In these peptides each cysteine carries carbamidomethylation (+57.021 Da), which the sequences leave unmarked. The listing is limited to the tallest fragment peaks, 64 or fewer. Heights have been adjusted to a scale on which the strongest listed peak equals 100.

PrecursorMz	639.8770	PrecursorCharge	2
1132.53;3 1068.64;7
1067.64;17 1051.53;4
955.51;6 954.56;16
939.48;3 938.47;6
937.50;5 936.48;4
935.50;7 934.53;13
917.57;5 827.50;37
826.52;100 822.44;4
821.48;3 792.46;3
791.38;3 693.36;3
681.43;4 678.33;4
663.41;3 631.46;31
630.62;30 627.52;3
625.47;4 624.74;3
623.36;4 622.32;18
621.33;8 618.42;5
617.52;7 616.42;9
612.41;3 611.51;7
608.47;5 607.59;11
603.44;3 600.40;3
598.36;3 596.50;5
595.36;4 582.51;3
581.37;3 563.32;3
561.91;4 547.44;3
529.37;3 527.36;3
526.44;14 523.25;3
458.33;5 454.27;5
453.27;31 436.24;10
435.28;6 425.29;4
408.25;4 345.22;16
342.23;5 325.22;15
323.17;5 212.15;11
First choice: PNLQPISALPTK
Confidence: very high, 99%
Elemental formula: C58H99N15O17 | Calculated monoisotopic mass: 1277.7343 Da | Intensity explained: 63% | Bond coverage: 7 of 11 | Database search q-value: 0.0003 | Measured neutral mass: 1277.739 Da | Specificity: one end was not made by the enzyme | Order not shown by the fragments: P1-N2, P5-I6, P10-K12
Identified fragments: 212.15 b2; 325.22 b3; 345.22 y3; 425.29 a4; 435.28 b4-H2O; 436.24 b4-NH3; 453.27 b4; 454.27 b4 isotope; 458.33 y4; 529.37 y5; 598.36 y6-H2O; 616.42 y6; 630.62 precursor-H2O²⁺; 663.41 b6; 821.48 b8; 826.52 y8; 827.50 y8 isotope; 917.57 b9-NH3; 934.53 b9; 935.50 b9 isotope; 937.50 y9-NH3; 954.56 y9; 955.51 y9 isotope; 1067.64 y10; 1068.64 y10 isotope

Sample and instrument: Sample conditions: run type: standard; material: synthetic tryptic peptide pool. Instrument and fragmentation method: Orbitrap Fusion ETD, CID. Expect fragment mass errors of up to 0.5 m/z. The peptides are synthetic standards.